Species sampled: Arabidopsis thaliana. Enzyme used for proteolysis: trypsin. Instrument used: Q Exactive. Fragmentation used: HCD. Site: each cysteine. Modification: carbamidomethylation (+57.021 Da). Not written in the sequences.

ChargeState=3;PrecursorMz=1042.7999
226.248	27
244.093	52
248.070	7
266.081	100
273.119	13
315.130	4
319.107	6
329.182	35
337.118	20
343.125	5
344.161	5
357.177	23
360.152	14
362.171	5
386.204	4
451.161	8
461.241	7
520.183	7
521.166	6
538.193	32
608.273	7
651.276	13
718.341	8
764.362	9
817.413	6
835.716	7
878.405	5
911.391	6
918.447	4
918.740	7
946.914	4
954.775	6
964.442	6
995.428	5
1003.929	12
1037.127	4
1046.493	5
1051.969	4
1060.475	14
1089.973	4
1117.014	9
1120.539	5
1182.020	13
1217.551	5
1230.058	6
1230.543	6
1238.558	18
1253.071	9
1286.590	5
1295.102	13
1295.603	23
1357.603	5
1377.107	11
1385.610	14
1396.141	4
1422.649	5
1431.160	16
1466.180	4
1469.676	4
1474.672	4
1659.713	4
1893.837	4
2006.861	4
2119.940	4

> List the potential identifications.
#1 GADIPTYVM[Oxidation]GVNEQDYGHDVANIISNASC - 0.99

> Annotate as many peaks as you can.
266.081	y2+
244.093	b3+
329.182	a4+
538.193	y5+
357.177	b4+
1295.603	b24++ isotope
337.118	y3+
1238.558	b23++
1431.160	b27++
360.152	int. SNAS
1385.610	y25++
273.119	int. SNA
1182.020	b22++
651.276	y6+
1295.102	b24++
1003.929	y18++
1377.107	y25-NH3++
764.362	y7+
451.161	y4+
718.341	b7+
461.241	int. PTYV
608.273	int. PTYVM[Oxidation]
520.183	y5-H2O+
248.070	y2-H2O+
964.442	b9+
521.166	y5-NH3+
319.107	y3-H2O+
817.413	b8+
1422.649	b27-NH3++
1286.590	b24-NH3++
344.161	int. PTY-H2O
878.405	y8+
1120.539	b11+
362.171	int. PTY
1217.551	b12-NH3+
1474.672	b28++
946.914	y17++
1037.127	p-NH3+++
386.204	int. ISNA
2006.861	y18+